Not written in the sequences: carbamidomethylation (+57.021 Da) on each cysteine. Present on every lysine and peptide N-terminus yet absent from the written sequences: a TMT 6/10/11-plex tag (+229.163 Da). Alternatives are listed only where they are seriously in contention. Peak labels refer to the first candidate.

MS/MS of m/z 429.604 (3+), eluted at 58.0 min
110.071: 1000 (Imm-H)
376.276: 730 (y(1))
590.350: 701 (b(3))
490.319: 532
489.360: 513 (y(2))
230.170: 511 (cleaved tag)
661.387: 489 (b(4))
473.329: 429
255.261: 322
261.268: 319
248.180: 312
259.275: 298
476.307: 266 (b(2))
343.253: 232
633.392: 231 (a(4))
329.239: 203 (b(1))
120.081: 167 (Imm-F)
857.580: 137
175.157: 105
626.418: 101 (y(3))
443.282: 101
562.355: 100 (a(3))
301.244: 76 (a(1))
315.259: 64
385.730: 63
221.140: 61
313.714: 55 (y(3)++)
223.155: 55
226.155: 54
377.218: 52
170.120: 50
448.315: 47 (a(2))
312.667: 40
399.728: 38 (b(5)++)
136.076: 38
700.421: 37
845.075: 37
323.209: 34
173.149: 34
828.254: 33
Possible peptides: {"VFNAHIK": "very strong"}
Explained intensity: 60%
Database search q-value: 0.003
Protein match: Dihydrolipoyllysine-residue acetyltransferase component of pyruvate dehydrogenase complex, mitochondrial (Dlat, Q8BMF4)
Organism: Mus musculus

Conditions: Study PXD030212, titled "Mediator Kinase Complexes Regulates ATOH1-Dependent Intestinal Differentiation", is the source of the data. The biological material was derived from Mus musculus. Sample details: material: small intestinal organoids. Proteolysis: trypsin. Instrument | Orbitrap Exploris 480.